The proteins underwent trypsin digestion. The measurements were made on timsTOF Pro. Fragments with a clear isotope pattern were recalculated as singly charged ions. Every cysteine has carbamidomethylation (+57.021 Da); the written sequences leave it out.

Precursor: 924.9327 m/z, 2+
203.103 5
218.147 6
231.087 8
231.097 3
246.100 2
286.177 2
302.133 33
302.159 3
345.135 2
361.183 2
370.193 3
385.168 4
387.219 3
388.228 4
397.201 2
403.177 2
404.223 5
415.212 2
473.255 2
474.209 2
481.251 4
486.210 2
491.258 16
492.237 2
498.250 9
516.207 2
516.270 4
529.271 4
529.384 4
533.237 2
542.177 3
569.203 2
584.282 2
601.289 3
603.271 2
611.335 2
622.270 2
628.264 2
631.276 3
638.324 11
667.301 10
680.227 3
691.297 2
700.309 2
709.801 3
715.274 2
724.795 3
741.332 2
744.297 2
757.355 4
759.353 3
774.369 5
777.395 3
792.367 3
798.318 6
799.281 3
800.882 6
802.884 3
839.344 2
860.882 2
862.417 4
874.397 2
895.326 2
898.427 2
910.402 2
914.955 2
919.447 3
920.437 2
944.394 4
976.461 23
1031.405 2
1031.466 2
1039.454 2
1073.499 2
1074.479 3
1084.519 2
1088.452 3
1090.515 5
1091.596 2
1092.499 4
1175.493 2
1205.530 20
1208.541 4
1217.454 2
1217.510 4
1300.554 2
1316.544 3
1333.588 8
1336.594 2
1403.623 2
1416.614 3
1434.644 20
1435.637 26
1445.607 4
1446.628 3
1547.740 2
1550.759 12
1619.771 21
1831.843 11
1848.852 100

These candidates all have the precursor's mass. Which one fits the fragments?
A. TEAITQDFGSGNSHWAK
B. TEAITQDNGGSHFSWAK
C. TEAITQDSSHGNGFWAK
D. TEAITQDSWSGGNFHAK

Candidate B.

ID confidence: high
Explained peaks:
  218.147 y2
  404.223 y3
  491.258 y4
  638.324 y5
  862.417 y7
  919.447 y8
  976.461 y9
  1090.515 y10
  1205.530 y11
  603.271 y11^2
  1333.588 y12
  667.301 y12^2
  1434.644 y13
  1547.740 y14
  774.369 y14^2
  874.397 y16^2
  231.097 b2
  302.133 b3
  415.212 b4
  516.270 b5
  759.353 b7
  1074.479 b11
  1445.607 b14
  473.255 y4-18
  1073.499 y10-17
  1316.544 y12-17
  1416.614 y13-18
  800.882 y15-18^2
  397.201 b4-18
  498.250 b5-18
  741.332 b7-18
  203.103 a2
  1848.852 prec
  286.177 int(AIT)
  1435.637 y13+i